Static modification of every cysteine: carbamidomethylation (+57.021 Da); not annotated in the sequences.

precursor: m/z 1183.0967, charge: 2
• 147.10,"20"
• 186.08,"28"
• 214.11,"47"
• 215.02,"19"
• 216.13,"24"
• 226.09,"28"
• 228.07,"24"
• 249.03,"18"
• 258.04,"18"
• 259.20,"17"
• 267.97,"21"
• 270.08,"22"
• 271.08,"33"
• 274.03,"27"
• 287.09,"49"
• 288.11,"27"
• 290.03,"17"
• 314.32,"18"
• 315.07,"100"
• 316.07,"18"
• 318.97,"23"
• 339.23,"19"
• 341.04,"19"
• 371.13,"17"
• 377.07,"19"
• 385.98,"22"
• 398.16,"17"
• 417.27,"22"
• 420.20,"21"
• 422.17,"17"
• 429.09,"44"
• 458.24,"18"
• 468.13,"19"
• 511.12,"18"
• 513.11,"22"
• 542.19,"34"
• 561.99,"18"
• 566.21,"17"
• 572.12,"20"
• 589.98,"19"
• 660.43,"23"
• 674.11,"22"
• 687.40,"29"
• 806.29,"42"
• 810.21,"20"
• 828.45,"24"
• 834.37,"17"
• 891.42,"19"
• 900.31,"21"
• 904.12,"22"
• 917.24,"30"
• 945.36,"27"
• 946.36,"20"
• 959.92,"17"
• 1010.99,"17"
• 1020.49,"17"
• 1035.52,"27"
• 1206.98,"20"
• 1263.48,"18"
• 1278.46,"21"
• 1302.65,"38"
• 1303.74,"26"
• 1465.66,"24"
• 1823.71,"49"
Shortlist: {"[+43.0058]-GDVNIPCTYGPLQGYTQVLVK": "90%"}
Modified residues: carbamylation on the N-terminus
Elemental formula: C105H165N27O33S
Calculated monoisotopic mass: 2364.1784 Da
Precursor error: +0.2 ppm
Share of listed intensity explained: 34%
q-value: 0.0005
Stretches of unproven order: G1-D2, P6-T8, G10-L12, Q13-Y15, T16-Q17, V18-V20
Ions assigned:
• 147.10,"20" = y1
• 186.08,"28" = unknown
• 214.11,"47" = unknown
• 215.02,"19" = unknown
• 216.13,"24" = b2
• 226.09,"28" = unknown
• 228.07,"24" = y2-H2O
• 249.03,"18" = unknown
• 258.04,"18" = unknown
• 259.20,"17" = unknown
• 267.97,"21" = unknown
• 270.08,"22" = unknown
• 271.08,"33" = unknown
• 274.03,"27" = unknown
• 287.09,"49" = a3
• 288.11,"27" = unknown
• 290.03,"17" = unknown
• 314.32,"18" = unknown
• 315.07,"100" = b3
• 316.07,"18" = unknown
• 318.97,"23" = unknown
• 339.23,"19" = unknown
• 341.04,"19" = unknown
• 371.13,"17" = unknown
• 377.07,"19" = unknown
• 385.98,"22" = unknown
• 398.16,"17" = unknown
• 417.27,"22" = unknown
• 420.20,"21" = unknown
• 422.17,"17" = unknown
• 429.09,"44" = b4
• 458.24,"18" = y4
• 468.13,"19" = unknown
• 511.12,"18" = unknown
• 513.11,"22" = unknown
• 542.19,"34" = b5
• 561.99,"18" = unknown
• 566.21,"17" = unknown
• 572.12,"20" = unknown
• 589.98,"19" = unknown
• 660.43,"23" = unknown
• 674.11,"22" = unknown
• 687.40,"29" = y6
• 806.29,"42" = unknown
• 810.21,"20" = unknown
• 828.45,"24" = unknown
• 834.37,"17" = unknown
• 891.42,"19" = unknown
• 900.31,"21" = b8
• 904.12,"22" = unknown
• 917.24,"30" = unknown
• 945.36,"27" = unknown
• 946.36,"20" = unknown
• 959.92,"17" = y17-H2O 2+
• 1010.99,"17" = unknown
• 1020.49,"17" = unknown
• 1035.52,"27" = y9
• 1206.98,"20" = unknown
• 1263.48,"18" = unknown
• 1278.46,"21" = unknown
• 1302.65,"38" = y12
• 1303.74,"26" = y12 isotope
• 1465.66,"24" = y13
• 1823.71,"49" = y16

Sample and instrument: Peptides were produced with trypsin as the protease. Spectra were acquired by HCD fragmentation. Fragments were measured at unit resolution, so match them within 0.5 m/z.